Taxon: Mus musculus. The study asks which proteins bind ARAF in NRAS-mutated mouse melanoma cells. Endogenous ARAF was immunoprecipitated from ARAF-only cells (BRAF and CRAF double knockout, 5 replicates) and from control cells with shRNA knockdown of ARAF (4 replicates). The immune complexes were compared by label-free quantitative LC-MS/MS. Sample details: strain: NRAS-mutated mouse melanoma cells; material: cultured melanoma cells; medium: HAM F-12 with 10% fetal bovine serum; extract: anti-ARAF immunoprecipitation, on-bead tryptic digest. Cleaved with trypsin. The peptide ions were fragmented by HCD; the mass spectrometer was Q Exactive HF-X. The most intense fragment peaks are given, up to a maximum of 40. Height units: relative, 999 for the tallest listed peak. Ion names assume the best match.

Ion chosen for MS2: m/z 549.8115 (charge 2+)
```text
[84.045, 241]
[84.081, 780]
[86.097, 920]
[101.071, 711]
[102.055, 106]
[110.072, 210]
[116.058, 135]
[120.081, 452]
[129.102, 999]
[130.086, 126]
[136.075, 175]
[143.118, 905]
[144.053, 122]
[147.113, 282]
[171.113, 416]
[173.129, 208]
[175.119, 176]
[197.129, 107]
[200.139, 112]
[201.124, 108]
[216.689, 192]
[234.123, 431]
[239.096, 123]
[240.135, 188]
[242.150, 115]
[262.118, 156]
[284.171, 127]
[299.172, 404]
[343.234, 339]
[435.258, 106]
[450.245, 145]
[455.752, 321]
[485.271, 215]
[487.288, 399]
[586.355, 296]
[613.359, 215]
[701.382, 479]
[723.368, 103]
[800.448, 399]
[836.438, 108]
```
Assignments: [(147.11, "y1 +K"), (343.23, "y3 +PV"), (487.29, "y5 +GS"), (586.36, "y6 +V"), (701.38, "y7 +D"), (800.45, "y8 +V"), (171.11, "b2 +GL"), (299.17, "b3 +Q"), (129.10, "y1-H2O"), (130.09, "y1-NH3"), (455.75, "y9-H2O^2"), (143.12, "a2"), (197.13, "int(PV)"), (242.15, "int(LQ)"), (84.05, "imm(Q-NH3)"), (84.08, "imm(K-NH3)"), (86.10, "imm(L/I)"), (101.07, "imm(Q)")]
Peptide: GLQVDVGSPVK (confidence 99%)
PTMs: none
Cleavages seen: 7 of 10
Protein match: Ubiquitin carboxyl-terminal hydrolase CYLD (Cyld, Q80TQ2)
Position in protein: 122-132
Protein's organism: Mus musculus
Order taken from the database: G1-L2, G7-S8, P9-V10